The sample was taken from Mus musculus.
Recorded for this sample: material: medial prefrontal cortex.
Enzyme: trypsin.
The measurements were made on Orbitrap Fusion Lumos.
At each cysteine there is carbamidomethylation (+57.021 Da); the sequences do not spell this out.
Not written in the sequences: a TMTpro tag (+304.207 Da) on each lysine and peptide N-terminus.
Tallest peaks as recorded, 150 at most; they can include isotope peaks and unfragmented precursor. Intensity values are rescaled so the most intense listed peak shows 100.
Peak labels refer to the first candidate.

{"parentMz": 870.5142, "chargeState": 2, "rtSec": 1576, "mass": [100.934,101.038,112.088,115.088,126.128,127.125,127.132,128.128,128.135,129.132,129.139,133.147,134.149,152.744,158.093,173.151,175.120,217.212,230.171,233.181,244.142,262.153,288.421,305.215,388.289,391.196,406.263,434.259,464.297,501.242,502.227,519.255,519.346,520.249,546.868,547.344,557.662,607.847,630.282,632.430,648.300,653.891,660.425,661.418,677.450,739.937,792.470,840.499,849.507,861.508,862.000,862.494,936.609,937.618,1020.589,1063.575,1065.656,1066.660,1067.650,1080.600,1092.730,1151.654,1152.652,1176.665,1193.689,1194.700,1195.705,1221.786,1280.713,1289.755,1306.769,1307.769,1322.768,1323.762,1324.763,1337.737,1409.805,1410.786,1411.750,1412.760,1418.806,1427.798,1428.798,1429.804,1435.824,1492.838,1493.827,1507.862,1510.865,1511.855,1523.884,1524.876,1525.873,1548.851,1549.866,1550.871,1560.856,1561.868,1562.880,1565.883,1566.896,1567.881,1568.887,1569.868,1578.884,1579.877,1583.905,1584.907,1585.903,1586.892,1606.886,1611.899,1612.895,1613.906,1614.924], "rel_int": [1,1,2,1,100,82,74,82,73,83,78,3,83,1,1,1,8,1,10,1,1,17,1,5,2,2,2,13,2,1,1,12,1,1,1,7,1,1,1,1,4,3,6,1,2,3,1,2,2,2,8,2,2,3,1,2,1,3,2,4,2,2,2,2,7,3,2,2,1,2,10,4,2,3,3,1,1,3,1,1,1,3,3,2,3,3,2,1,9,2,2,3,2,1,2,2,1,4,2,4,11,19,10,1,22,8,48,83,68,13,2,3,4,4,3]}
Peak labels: 126.128 is tag reporter | 134.149 is tag reporter | 129.132 is tag reporter | 127.125 is tag reporter | 128.128 is tag reporter | 129.139 is tag reporter | 127.132 is tag reporter | 128.135 is tag reporter | 262.153 is y2 | 434.259 is b1 | 519.255 is y4 | 1306.769 is y8 | 862.000 is precursor-NH3++ | 175.120 is y1 | 1193.689 is y7 | 547.344 is b2 | 660.425 is b3 | 305.215 is intact tag | 648.300 is y5 | 1080.600 is y6 | 1307.769 is y8 isotope | 1194.700 is y7 isotope | 133.147 is tag reporter | 653.891 is y8++ | 739.937 is b7++ | 1063.575 is y6-NH3 | 1221.786 is b5 | 862.494 is precursor-NH3++ isotope | 1289.755 is y8-NH3 | 861.508 is precursor-H2O++ | 391.196 is y3 | 112.088 is imm. R-NH3 | 1176.665 is y7-NH3 | 1195.705 is y7 2nd isotope | 1092.730 is b4 | 406.263 is a1 | 519.346 is a2 | 546.868 is b4++ | 632.430 is a3 | 501.242 is y4-H2O | 158.093 is y1-NH3 | 244.142 is y2-H2O | 502.227 is y4-NH3 | 630.282 is y5-H2O
Proposed sequence: EILKEQESR
Confidence: 99%
Mods: only the fixed ones
Elemental formula: C63[13C]14H132N16[15N]4O24
Calculated monoisotopic mass: 1739.0074 Da
Mass error: +3.7 ppm
Bond coverage: 8 of 8
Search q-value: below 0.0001
Protein: Parkinson disease protein 7 homolog (Park7, Q99LX0)
Location: 90-98
Species: Mus musculus